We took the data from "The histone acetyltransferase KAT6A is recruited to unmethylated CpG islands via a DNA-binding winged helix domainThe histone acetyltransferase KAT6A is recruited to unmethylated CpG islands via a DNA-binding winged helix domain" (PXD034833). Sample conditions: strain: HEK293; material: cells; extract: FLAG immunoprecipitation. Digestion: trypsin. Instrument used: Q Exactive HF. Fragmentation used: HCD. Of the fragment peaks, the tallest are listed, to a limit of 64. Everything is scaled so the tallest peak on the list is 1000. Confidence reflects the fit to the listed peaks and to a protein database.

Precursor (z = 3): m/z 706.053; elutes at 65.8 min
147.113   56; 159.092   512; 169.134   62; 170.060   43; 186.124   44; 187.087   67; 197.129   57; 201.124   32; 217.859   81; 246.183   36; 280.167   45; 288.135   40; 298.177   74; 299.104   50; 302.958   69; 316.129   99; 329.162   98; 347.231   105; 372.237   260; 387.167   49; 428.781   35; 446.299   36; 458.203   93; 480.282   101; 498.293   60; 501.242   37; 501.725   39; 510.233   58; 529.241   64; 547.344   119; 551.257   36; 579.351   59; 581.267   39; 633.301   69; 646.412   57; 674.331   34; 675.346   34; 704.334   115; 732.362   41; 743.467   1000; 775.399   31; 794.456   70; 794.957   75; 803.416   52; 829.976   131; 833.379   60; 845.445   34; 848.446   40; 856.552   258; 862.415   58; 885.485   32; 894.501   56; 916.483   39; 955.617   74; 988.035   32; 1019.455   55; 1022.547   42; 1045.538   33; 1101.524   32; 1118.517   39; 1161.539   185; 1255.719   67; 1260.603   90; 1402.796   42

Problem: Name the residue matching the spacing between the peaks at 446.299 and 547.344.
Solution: A difference of 101.045 is observed; it matches threonine (T), residue mass 101.048.

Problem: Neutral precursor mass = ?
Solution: With 1.00728 as the proton mass, (m/z − 1.00728) × 3 = 2115.137 Da.

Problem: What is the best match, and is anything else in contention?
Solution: AAWEAGKFGNEVIPVTVTVK (confident, 99%)

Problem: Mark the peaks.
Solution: 147.113 (y1), 246.183 (y2), 347.231 (y3), 446.299 (y4), 547.344 (y5), 646.412 (y6), 743.467 (y7), 372.237 (y7(2+)), 856.552 (y8), 428.781 (y8(2+)), 955.617 (y9), 1255.719 (y12), 1402.796 (y13), 794.456 (y15(2+)), 829.976 (y16(2+)), 894.501 (y17(2+)), 329.162 (b3), 458.203 (b4), 529.241 (b5), 1161.539 (b11), 581.267 (b11(2+)), 1260.603 (b12), 885.485 (y17-H2O(2+)), 169.134 (PV-CO internal), 186.124 (GK internal), 197.129 (PV internal), 201.124 (VT internal), 280.167 (PVT-H2O internal), 288.135 (WE-CO internal), 298.177 (PVT internal), 316.129 (WE internal), 387.167 (AWE internal), 498.293 (PVTVT internal), 159.092 (imm W), 794.957 (y15(2+) iso1)

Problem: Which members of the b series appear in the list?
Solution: b3, b4, b5, b11 and b12.

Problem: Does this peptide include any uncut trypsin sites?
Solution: Uncut after K7; total 1.

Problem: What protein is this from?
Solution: Acetyl-CoA acetyltransferase, mitochondrial (ACAT1, P24752), residues 224 to 243.